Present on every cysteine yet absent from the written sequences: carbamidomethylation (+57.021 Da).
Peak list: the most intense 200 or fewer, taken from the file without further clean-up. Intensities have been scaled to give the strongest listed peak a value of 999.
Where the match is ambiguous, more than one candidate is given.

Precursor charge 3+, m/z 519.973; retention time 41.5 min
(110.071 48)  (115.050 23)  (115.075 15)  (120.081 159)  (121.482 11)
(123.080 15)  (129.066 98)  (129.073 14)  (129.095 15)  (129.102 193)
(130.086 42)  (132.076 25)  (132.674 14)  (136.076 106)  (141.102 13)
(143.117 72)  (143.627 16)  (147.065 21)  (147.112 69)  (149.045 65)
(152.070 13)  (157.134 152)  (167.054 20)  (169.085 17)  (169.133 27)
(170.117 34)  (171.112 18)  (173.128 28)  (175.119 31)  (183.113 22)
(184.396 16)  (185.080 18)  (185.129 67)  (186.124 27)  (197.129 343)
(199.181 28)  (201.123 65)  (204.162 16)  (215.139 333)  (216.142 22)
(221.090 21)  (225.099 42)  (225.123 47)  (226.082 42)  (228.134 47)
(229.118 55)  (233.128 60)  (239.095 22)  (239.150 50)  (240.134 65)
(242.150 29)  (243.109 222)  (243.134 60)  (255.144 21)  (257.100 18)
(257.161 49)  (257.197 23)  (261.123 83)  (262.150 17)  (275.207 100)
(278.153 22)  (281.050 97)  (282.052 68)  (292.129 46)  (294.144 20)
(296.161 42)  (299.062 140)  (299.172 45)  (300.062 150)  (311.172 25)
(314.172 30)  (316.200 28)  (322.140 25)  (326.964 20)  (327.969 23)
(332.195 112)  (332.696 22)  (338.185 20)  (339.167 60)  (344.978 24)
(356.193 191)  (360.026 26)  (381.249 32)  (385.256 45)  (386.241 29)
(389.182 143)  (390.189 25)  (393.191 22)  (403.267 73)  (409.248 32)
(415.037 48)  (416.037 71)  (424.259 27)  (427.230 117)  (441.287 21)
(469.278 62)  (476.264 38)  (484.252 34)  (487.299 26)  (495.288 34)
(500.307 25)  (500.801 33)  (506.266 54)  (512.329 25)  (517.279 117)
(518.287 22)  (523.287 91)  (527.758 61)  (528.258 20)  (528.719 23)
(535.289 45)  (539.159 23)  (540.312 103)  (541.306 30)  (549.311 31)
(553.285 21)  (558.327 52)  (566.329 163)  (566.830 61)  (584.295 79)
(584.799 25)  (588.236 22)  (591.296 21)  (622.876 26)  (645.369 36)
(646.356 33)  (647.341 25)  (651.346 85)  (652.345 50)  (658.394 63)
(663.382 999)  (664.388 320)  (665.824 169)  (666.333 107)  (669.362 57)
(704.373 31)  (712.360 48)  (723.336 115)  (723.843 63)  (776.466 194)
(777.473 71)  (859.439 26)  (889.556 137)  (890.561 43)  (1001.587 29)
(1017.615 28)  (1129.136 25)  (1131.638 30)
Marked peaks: y1 = 147.112, y2 = 275.207, y3 = 403.267, y4 = 566.329, y5 = 663.382, y5++ = 332.195, y6 = 776.466, y7 = 889.556, y8 = 1017.615, y9 = 1131.638, y10++ = 622.876, y11++ = 658.394, b2 = 243.134, b3 = 314.172, b5 = 541.306, b6 = 669.362, y1-H2O = 129.102, y1-NH3 = 130.086, y2-H2O = 257.197, y3-H2O = 385.256, y3-NH3 = 386.241, y4-NH3 = 549.311, y5-NH3 = 646.356, y8-NH3++ = 500.801, b2-H2O = 225.123, b3-H2O = 296.161, b4-H2O = 409.248, b5-H2O = 523.287, b6-H2O = 651.346, a2 = 215.139, int(ALN) = 299.172, int(LNQ) = 356.193, int(PYQ) = 389.182, int(ALNQ) = 427.230, int(LNQL) = 469.278, int(PYQK) = 517.279, immonium Y = 136.076, a2 M+1 = 216.142, y5++ M+1 = 332.696, int(PYQ) M+1 = 390.189, b6-H2O M+1 = 652.345, y5 M+1 = 664.388, y6 M+1 = 777.473, y7 M+1 = 890.561
Putative IDs:
1. EIALNQLIPYQKK, 0.99
Formula: C72H120N18O20
Explained intensity: 48%
Cleavages seen: 11 of 12
From protein: Pyruvate, phosphate dikinase (ppdK, B0MAG9)
Organism: Anaerostipes caccae
Order not shown by the fragments: E1-I2

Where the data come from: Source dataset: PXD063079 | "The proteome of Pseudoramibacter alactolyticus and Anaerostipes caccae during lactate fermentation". The study's record names Anaerostipes caccae and Pseudoramibacter alactolyticus. Sample details: material: cells; time: mid-exponential phase. enzyme=trypsin. Instrument and fragmentation method: Q Exactive, HCD.